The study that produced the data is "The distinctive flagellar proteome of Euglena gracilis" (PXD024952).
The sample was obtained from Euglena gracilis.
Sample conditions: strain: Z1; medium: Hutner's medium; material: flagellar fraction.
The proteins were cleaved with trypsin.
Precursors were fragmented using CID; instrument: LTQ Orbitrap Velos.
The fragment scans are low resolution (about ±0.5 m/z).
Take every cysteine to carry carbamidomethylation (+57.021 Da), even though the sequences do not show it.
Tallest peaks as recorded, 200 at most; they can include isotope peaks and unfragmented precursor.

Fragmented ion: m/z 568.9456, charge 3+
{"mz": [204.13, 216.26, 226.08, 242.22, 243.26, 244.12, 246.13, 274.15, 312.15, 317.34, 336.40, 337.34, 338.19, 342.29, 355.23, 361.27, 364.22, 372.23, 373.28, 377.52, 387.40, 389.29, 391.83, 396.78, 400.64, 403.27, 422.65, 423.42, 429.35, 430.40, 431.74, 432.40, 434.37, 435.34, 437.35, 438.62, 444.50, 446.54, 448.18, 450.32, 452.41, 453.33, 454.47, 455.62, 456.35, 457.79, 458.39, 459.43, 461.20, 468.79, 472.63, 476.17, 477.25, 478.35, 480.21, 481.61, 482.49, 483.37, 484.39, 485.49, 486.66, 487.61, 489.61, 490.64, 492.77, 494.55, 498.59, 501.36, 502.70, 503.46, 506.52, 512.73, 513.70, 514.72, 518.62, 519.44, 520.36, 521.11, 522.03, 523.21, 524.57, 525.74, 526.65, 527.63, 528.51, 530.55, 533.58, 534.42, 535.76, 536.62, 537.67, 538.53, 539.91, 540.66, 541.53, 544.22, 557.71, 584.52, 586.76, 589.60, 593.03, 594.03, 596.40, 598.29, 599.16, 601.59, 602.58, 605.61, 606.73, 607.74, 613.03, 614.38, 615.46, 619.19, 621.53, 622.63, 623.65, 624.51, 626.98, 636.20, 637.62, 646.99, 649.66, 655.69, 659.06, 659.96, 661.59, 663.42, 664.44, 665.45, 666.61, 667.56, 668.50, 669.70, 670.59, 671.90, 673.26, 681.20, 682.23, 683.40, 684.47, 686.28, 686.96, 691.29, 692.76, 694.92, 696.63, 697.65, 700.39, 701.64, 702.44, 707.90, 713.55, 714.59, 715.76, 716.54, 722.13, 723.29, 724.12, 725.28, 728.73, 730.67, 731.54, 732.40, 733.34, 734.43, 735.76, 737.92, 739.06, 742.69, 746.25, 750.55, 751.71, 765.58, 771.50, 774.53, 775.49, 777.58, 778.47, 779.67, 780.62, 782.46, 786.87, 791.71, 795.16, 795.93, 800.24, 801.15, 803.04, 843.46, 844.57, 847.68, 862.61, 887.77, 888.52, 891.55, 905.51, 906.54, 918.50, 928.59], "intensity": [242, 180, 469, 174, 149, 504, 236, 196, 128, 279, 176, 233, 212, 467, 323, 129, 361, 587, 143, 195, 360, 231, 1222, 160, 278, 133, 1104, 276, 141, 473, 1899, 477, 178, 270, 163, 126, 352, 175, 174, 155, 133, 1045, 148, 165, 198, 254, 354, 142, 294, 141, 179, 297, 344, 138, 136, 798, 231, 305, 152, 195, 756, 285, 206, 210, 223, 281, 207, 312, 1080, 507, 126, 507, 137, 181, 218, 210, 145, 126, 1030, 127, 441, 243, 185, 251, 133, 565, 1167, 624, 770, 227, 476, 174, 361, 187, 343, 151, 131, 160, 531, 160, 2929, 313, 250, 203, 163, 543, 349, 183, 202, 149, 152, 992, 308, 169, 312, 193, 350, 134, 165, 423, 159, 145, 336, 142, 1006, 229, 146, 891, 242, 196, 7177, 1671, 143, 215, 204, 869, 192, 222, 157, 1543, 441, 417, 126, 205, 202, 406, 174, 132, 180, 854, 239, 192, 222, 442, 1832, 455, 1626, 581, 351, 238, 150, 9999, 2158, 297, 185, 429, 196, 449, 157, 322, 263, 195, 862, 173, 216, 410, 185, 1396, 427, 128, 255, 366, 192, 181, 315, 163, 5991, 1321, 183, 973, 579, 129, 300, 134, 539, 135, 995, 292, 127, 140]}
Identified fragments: y3 at 317.34 | y5 at 663.42 | y6 at 777.58 | y7 at 905.51 | y7++ at 453.33 | y8++ at 502.70 | b2 at 244.12 | b4 at 501.36 | b5 at 614.38 | b9++ at 522.03 | b12++ at 751.71 | b6-H2O at 683.40 | b7-H2O++ at 391.83 | b10-H2O++ at 593.03 | b5 13C at 615.46 | y5 13C at 664.44 | y6 13C at 778.47 | y7 13C at 906.54
Call: QDWALSVQNCWIGK
Reliability: very high, 99%
Modified residues: only the fixed ones
Chemical formula: C76H113N21O22S
Calculated mass: 1703.8090 Da
Precursor mass error: +3.5 ppm
Intensity explained: 16%
Bonds covered: 9 of 13
Neutral mass: 1703.815 Da